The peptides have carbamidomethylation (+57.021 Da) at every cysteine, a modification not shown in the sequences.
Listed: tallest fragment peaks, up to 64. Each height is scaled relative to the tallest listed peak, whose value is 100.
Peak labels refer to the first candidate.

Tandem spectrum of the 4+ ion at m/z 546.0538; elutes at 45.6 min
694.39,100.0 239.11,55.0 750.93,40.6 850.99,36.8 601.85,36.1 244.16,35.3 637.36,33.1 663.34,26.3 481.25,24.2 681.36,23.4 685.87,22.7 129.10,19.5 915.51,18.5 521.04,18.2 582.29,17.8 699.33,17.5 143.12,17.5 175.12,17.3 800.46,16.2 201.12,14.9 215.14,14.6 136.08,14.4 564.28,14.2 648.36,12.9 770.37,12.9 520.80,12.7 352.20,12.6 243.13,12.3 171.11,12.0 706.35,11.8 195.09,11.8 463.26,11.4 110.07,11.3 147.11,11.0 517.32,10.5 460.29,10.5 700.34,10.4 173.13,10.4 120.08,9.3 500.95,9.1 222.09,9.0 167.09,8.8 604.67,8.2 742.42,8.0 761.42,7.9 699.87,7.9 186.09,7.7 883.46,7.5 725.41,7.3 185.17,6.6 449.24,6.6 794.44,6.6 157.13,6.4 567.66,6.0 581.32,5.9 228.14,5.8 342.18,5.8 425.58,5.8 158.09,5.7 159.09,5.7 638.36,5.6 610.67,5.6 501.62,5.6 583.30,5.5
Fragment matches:
ion	m/z
H immonium	110.07
y1-17	158.09
TV-28 internal	173.13
y1	175.12
NA internal	186.09
TV internal	201.12
IE-28 internal	215.14
IN internal	228.14
b2	239.11
IE internal	243.13
b3	352.20
y4	460.29
y12^3	463.26
y8^2	481.25
y13^3	500.95
y18^4	520.80
y18^4 13C	521.04
b5-18	564.28
y15^3	567.66
b5	582.29
y10^2	601.85
y16^3	610.67
y11^2	637.36
y17^3	648.36
b6-18	663.34
b6	681.36
y12-17^2	685.87
y12^2	694.39
y13-17^2	742.42
y13^2	750.93
b7	794.44
y14^2	800.46
y15^2	850.99
y16^2	915.51
Call: THIETVINALKTERDVSVR (0.99)
Elemental formula: C93H161N29O31
Backbone bonds with an ion: 12 of 18
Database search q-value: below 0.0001
Observed mass: 2180.186 Da
Order not fixed by the main ion series: L10-K11, T12-D15, V16-V18

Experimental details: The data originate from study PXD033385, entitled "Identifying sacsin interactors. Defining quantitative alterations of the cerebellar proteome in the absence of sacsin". Organisms in this study: Homo sapiens and Mus musculus. Recorded for this sample: strain: C57BL/6; material: cerebellum; genotype: wild type; extract: whole tissue lysate (8 M urea); method: Orbitrap Exploris 480. Enzyme: trypsin. How were the ions fragmented? By HCD.